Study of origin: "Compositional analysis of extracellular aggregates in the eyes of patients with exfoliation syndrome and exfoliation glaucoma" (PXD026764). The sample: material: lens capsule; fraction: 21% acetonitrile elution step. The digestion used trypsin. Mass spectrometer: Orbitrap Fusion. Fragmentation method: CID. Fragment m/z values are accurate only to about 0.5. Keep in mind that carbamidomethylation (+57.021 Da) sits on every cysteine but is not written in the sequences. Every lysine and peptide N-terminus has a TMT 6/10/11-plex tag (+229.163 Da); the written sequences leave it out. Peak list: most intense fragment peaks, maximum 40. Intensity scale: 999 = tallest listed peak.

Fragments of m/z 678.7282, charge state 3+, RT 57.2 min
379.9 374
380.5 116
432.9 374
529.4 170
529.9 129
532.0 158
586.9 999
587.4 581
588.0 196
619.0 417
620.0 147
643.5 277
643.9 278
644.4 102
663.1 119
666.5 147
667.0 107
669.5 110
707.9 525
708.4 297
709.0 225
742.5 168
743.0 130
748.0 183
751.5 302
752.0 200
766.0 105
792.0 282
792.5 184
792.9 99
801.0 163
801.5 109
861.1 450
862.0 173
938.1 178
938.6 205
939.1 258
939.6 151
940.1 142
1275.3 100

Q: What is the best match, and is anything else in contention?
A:
  GKDAVEDLESVGK: 0.99

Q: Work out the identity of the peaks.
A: b7++ at 586.9, b9++ at 707.9, y6 at 861.1, y4 at 619.0, b3++ at 379.9, y2 at 432.9, b10++ at 751.5, b8++ at 643.5, y5 at 748.0, y6 isotope at 862.0, b6++ at 529.4, b11++ at 801.0, y3 at 532.0, y4 isotope at 620.0, y10 at 1275.3

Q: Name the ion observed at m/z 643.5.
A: m/z: 643.5 | Ion: b8++ | Description: the first 8 residues (GKDAVEDL), charge 2+

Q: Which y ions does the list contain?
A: y2, y3, y4, y5, y6 and y10.